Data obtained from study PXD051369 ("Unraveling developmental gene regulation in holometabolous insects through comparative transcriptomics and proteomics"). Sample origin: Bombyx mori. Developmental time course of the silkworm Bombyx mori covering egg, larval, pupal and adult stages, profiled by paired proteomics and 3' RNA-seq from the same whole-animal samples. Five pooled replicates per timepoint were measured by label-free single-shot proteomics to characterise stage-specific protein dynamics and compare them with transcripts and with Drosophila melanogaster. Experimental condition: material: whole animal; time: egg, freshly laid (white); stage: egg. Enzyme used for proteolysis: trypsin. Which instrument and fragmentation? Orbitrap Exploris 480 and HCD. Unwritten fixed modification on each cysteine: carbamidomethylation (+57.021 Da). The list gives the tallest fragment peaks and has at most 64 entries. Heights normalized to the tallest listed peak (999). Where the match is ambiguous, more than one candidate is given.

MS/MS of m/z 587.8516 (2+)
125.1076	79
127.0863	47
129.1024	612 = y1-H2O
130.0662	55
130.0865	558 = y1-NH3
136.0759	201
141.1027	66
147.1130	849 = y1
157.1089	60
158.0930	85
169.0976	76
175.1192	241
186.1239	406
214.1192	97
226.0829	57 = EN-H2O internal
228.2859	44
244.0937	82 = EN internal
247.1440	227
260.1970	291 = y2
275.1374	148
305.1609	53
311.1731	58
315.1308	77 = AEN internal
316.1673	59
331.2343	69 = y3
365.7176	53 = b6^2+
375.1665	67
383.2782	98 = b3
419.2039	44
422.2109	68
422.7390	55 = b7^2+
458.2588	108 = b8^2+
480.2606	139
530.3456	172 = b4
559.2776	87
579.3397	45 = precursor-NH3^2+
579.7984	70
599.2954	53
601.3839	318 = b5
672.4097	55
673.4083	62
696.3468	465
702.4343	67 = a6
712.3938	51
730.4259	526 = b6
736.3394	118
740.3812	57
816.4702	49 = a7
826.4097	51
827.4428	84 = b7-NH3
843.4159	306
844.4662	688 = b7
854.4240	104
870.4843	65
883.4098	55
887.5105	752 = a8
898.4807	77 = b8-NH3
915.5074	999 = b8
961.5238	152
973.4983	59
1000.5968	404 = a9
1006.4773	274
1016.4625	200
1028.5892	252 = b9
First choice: RLIFAENAIK
How sure: 99%
Alternative assignments: none
Formula: C54H91N15O14
Monoisotopic mass: 1173.6870 Da
Precursor error: +1.4 ppm
Explained intensity: 61%
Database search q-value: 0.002
Neutral mass: 1173.689 Da